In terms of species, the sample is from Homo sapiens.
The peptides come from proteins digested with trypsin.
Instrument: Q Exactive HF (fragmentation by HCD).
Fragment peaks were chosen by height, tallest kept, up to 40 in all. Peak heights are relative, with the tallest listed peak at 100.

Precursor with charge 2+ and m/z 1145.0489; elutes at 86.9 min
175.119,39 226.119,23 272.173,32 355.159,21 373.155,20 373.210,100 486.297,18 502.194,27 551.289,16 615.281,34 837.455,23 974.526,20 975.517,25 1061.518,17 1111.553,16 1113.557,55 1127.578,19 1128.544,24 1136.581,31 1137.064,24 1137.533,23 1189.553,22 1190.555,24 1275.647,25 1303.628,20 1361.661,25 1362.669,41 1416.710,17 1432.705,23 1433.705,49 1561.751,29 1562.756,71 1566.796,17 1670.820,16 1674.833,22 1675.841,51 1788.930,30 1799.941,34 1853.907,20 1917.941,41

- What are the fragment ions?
  b3+	373.16
y3+	373.21
y4+	486.30
b4+	502.19
b5-CH4SO+	551.29
b5+	615.28
y7+	837.46
y8+	974.53
y11+	1361.66
y11+ iso1	1362.67
y12+	1432.71
y13+	1561.75
y14+	1674.83

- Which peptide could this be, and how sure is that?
  M[Oxidation]PQELIEASNWHGFFLPEK, probability 0.90